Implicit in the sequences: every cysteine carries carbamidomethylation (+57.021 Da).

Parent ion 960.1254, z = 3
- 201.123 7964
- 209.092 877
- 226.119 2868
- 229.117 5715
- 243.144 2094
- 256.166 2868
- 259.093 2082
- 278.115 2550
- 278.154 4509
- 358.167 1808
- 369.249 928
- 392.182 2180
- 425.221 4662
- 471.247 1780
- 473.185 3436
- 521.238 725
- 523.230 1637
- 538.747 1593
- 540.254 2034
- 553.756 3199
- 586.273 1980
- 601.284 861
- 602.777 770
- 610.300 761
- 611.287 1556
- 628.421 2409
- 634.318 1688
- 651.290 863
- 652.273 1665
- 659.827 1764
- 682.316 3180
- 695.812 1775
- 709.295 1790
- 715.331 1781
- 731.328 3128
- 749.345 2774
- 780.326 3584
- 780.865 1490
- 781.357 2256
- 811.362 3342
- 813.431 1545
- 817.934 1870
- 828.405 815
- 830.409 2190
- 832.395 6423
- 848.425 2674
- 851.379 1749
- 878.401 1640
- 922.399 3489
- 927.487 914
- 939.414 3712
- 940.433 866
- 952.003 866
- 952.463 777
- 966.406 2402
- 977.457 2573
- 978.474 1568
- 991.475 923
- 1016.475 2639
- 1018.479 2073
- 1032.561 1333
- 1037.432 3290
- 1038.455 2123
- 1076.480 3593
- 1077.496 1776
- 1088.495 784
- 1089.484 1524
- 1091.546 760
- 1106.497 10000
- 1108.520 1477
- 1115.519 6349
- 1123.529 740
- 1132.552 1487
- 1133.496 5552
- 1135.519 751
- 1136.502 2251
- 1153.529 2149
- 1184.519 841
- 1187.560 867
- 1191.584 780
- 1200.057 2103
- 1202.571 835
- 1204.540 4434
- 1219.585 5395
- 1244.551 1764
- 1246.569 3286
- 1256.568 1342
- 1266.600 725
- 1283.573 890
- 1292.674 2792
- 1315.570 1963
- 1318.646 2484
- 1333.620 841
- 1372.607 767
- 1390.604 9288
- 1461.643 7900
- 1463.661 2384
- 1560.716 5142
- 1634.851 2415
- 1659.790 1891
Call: DLYNKDVEEIVVAGEAGHQEAADFMK
Match probability: 0.99
Mods: none
Calculated mass: 2877.3491 Da
Precursor error: +1.8 ppm
Matched intensity: 60%
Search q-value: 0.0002
Precursor neutral mass: 2877.354 Da
Stretches of unproven order: D1-L2, N4-K5, G14-E15, M25-K26
Fragment assignments:
201.123: a2
229.117: b2
243.144: NK internal
259.093: EE internal
278.115: YN internal
278.154: y2
392.182: b3
425.221: y3
471.247: VEEI internal
473.185: DVEE internal
521.238: YNKD internal
523.230: y4-NH3
538.747: y9 2+
540.254: y4
553.756: b9 2+
601.284: b10-H2O 2+
602.777: y11 2+
610.300: b10 2+
611.287: y5
634.318: b5
659.827: b11 2+
682.316: y6
695.812: y13 2+
731.328: y14 2+
749.345: b6
780.865: y15 2+
811.362: y7
830.409: y16 2+
848.425: b7
922.399: y8-NH3
939.414: y8
977.457: b8
1076.480: y9
1088.495: b9-H2O
1089.484: b9-NH3
1106.497: b9
1133.496: y10
1191.584: a10
1202.571: b10-NH3
1204.540: y11
1219.585: b10
1315.570: y12-H2O
1318.646: b11
1372.607: y13-H2O
1390.604: y13
1461.643: y14
1560.716: y15
1659.790: y16

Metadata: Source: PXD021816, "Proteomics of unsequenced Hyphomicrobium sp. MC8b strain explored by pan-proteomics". Origin (species): Hyphomicrobium sp. MC8b. Sample details: strain: MC8b; material: cells; medium: mineral minimal medium; time: exponential phase; genome: PRJEB40967. Proteins were proteolysed with trypsin. MS instrument: Q Exactive HF.